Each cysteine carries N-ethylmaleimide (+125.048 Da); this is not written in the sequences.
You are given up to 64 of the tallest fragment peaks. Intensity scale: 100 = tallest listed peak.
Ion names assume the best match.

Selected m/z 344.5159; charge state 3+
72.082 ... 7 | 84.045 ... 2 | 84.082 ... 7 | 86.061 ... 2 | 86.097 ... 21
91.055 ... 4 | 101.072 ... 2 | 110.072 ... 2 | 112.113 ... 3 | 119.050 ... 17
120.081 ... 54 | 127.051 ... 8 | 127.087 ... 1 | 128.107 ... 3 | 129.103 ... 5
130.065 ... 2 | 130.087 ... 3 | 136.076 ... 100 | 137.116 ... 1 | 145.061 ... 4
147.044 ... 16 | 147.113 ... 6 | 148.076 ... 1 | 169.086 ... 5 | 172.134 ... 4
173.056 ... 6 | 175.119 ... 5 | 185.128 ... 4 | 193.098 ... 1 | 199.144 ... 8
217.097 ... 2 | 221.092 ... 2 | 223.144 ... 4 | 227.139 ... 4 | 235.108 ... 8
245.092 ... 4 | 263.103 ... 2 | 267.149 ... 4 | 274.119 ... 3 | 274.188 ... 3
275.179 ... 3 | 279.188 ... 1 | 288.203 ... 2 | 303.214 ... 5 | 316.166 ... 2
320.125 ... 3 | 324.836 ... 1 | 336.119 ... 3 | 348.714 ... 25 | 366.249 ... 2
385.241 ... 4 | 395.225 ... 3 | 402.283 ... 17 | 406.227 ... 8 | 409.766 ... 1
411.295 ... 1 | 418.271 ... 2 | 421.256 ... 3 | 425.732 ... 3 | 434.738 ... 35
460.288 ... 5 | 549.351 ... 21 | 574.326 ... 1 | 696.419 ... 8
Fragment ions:
y1 +K 147.11
y2 +R 303.21
y3 +V 402.28
y4 +F 549.35
y4^2 275.18
y5 +F 696.42
y5^2 348.71
y6^2 +D 406.23
y7^2 +G 434.74
b2 +YG 221.09
b3 +D 336.12
y1-H2O 129.10
y1-NH3 130.09
y7-H2O^2 425.73
a2 193.10
int GD-CO 145.06
int GD 173.06
int DF-CO 235.11
int DF 263.10
int GDF 320.13
imm. V 72.08
imm. K-NH3 84.08
imm. F 120.08
imm. Y 136.08
Putative peptide: YGDFFVRK [confident, 99%]
Modifications: none | Formula: C50H70N12O12 | Precursor mass error: +2.2 ppm | Backbone bonds with an ion: 7 of 7 | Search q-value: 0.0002 | Protein: Eukaryotic translation initiation factor 3 subunit L (eIF3l, Q9VTU4) | Position in protein: 516-523 | Taxon: Drosophila melanogaster | Residues the ladder does not order: none

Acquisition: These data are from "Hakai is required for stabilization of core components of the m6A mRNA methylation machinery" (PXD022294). The specimen is from Drosophila melanogaster. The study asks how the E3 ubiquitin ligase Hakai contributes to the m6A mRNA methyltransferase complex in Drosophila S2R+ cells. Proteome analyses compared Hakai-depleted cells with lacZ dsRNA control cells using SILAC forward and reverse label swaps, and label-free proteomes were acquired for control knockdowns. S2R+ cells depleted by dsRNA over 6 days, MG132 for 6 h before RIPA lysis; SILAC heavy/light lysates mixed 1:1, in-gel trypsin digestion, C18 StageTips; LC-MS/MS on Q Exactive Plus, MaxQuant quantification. Sample details: strain: S2R+; material: cells; silac mix: Hakai knockdown (heavy) vs lacZ control knockdown (light), forward. Protein cleavage by trypsin. Spectra from Q Exactive Plus, fragmentation method HCD.